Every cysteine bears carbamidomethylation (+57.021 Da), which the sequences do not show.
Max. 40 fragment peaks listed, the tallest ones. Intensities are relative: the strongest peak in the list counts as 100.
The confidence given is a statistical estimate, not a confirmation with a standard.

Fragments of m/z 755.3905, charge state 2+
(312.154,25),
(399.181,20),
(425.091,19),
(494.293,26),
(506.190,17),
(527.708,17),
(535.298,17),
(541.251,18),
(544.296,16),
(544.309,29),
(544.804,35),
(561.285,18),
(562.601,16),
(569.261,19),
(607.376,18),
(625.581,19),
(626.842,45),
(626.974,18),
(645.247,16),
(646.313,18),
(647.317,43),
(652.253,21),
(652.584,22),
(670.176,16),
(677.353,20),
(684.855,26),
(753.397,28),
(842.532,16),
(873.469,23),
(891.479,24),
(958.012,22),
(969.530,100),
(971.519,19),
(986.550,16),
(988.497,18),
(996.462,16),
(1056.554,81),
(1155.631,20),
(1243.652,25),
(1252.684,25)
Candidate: AADPVSPLLHELTF (prob. 90%)
Modifications: none
Precursor error: -13.9 ppm
Intensity explained: 42%
Bond coverage: 6 of 13
Measured neutral mass: 1508.766 Da
Specificity: one end was not made by the enzyme
Interpreted peaks: 312.154: int(DPV), 399.181: int(DPVS), 494.293: int(PVSPL), 541.251: b6, 607.376: int(PVSPLL), 626.842: y11²⁺, 646.313: y5, 969.530: y8, 1056.554: y9, 1155.631: y10, 1243.652: b12, 1252.684: y11

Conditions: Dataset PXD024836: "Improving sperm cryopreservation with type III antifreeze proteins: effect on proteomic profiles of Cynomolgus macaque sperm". Conditions of this sample: organism: Macaca fascicularis; material: sperm. For digestion, trypsin was used. The experiment used timsTOF Pro as its mass spectrometer.